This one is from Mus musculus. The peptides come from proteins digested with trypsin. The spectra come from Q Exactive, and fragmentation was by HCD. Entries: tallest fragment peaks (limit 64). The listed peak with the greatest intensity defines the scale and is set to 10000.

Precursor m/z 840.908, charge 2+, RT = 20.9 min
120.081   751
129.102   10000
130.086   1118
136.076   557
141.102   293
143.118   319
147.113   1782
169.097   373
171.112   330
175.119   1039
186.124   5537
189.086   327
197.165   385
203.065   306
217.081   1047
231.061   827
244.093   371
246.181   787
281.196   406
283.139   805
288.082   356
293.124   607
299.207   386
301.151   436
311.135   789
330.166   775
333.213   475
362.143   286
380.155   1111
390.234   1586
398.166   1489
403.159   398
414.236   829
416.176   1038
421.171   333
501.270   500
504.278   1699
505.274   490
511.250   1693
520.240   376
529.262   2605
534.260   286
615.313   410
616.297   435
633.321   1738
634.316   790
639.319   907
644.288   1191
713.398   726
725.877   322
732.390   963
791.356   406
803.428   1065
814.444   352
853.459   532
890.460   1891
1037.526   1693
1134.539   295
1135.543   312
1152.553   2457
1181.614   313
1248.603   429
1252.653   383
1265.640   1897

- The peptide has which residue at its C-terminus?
  Lysine, K.

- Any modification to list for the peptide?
  Nope.

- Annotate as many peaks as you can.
    120.081 imm(F)
  129.102 y1-H2O
  130.086 y1-NH3
  143.118 int. AV-CO
  147.113 y1
  171.112 int. AV
  186.124 int. GK
  203.065 a2
  231.061 b2
  244.093 int. EN
  246.181 y2
  288.082 b3
  299.207 int. GKL
  301.151 int. DGK
  333.213 y3
  390.234 y4
  398.166 b4-H2O
  414.236 int. DGKL
  416.176 b4
  421.171 int. DFSA
  501.270 a5
  504.278 y5
  511.250 b5-H2O
  529.262 b5
  615.313 y6-H2O
  616.297 y6-NH3
  633.321 y6
  644.288 b6
  725.877 y14²⁺
  732.390 y7
  791.356 b7
  803.428 y8
  890.460 y9
  1037.526 y10
  1134.539 y11-H2O
  1135.543 y11-H2O M+1
  1152.553 y11
  1248.603 y12-NH3
  1265.640 y12

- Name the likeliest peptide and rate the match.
  DDGKLDFSAVENGSVK (0.99)